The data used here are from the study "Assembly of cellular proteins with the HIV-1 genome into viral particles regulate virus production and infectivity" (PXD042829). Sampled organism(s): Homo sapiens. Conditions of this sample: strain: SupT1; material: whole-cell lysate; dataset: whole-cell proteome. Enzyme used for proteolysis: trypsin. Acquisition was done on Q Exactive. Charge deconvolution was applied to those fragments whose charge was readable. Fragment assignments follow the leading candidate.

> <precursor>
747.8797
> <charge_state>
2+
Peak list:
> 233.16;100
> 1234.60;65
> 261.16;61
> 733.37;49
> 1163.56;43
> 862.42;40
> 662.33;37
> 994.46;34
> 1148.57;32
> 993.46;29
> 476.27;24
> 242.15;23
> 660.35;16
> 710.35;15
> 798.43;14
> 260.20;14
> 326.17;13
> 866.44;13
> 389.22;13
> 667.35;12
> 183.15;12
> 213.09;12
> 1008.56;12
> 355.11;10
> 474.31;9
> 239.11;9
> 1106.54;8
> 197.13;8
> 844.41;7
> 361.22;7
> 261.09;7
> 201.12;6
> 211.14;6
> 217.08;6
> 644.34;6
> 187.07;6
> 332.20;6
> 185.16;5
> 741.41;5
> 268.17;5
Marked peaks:
  233.16 a2
  1234.60 y12
  261.16 b2
  733.37 y7
  1163.56 y11
  862.42 y8
  662.33 y6
  994.46 y9 13C
  993.46 y9
  476.27 y4
  242.15 int LAG
  260.20 y2
  389.22 b4
  844.41 y8-H2O
  361.22 a4
  261.09 int ME
  217.08 int ES
  187.07 int GE
  332.20 b3
What it could be:
#1 FLAGLMEAGESELK [99%]
Elemental formula: C66H107N15O22S
Calculated monoisotopic mass: 1493.7436 Da
Error: +0.8 ppm
Cleavages seen: 9 of 13
Protein match: T-cell surface glycoprotein CD1e, membrane-associated (CD1E, P15812)
Organism: Homo sapiens